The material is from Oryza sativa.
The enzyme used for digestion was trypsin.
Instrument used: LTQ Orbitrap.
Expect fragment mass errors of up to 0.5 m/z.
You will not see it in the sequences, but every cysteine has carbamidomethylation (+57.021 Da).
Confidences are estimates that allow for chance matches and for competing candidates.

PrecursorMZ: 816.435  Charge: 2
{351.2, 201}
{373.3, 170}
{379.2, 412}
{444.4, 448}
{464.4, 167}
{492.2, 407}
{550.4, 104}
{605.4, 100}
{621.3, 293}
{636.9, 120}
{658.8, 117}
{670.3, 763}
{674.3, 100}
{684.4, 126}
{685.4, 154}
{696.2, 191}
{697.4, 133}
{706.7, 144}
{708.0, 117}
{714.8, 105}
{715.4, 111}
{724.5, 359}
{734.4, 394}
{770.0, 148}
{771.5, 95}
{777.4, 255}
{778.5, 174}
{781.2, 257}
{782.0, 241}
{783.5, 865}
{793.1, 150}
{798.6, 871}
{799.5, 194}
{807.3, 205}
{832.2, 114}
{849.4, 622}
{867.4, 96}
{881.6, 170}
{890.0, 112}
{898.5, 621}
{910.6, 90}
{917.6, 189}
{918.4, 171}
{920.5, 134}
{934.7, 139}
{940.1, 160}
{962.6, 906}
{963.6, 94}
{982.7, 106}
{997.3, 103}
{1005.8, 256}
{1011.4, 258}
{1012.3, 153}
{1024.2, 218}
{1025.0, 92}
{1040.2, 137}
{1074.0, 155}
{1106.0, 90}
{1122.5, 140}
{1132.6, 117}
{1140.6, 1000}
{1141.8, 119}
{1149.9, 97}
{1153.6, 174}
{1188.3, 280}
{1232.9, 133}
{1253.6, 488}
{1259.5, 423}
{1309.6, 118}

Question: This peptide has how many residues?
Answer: The peptide is 15 residues long.

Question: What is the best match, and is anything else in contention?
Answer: {"ALGHIELDLPEAPEK": "very strong, 99%"}

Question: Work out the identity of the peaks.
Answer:
| m/z | ion |
|---|---|
| 351.2 | a4 |
| 373.3 | y3 |
| 379.2 | b4 |
| 444.4 | y4 |
| 464.4 | a5 |
| 492.2 | b5 |
| 621.3 | b6 |
| 670.3 | y6 |
| 724.5 | y13++ |
| 734.4 | b7 |
| 783.5 | y7 |
| 807.3 | precursor-H2O++ |
| 849.4 | b8 |
| 898.5 | y8 |
| 962.6 | b9 |
| 963.6 | b9 isotope |
| 1011.4 | y9 |
| 1012.3 | y9 isotope |
| 1122.5 | y10-H2O |
| 1140.6 | y10 |
| 1141.8 | y10 isotope |
| 1253.6 | y11 |
| 1259.5 | b12 |

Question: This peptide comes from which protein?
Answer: Dolichyl-diphosphooligosaccharide--protein glycosyltransferase subunit 2 (RPN2, Q5N7W3), residues 551 to 565; the same sequence is also encoded elsewhere (other genes: 1).

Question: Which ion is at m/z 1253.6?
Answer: The ion observed at m/z 1253.6 is y11. It represents the last 11 residues (IELDLPEAPEK), charge 1+.

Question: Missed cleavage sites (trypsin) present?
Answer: There are none.

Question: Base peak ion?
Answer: The ion observed at m/z 1140.6 is y10. It represents the last 10 residues (ELDLPEAPEK), charge 1+.